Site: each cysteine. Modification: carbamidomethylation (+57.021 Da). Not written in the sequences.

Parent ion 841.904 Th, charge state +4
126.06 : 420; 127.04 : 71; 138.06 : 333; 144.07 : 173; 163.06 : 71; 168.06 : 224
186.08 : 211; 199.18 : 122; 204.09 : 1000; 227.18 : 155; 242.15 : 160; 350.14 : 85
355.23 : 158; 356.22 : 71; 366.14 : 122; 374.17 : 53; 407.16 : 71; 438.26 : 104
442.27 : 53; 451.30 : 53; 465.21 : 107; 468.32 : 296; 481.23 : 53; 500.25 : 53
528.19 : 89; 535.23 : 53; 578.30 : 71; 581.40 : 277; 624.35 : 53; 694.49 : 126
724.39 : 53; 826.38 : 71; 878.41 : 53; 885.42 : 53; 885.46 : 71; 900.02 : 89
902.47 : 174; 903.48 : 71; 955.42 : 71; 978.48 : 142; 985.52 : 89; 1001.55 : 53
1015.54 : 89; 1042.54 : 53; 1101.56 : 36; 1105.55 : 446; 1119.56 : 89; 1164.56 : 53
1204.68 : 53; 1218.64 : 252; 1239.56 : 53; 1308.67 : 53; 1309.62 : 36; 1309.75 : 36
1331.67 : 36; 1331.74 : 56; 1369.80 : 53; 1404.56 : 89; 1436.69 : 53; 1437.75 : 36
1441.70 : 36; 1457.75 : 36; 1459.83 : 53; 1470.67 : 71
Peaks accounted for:
138.06 HexNAc fragment oxonium
144.07 HexNAc fragment oxonium
168.06 HexNAc-2H2O oxonium
186.08 HexNAc-H2O oxonium
199.18 a2
204.09 HexNAc oxonium
227.18 b2
242.15 int(LQ)
355.23 int(ILQ)
366.14 HexHexNAc oxonium
442.27 int(LNLT)
451.30 b4-NH3
465.21 y4
468.32 b4
528.19 Hex2HexNAc oxonium
578.30 y5
581.40 b5
694.49 b6
885.46 y8-NH3
900.02 Y1++
902.47 y8
1001.55 Y2++
1015.54 y9
1369.80 y12
Potential peptides: {"IILQILPLNLTCGK plus an N-glycan near 1769 Da; its composition is open": "90%"}

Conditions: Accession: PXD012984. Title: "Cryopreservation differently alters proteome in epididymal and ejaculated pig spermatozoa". The sample material stems from Sus scrofa domesticus. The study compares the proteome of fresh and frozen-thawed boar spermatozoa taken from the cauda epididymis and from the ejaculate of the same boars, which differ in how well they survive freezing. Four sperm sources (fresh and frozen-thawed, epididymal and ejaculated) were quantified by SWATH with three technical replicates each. Experimental condition: material: spermatozoa. The digestion used trypsin. Acquisition was done on TripleTOF 5600.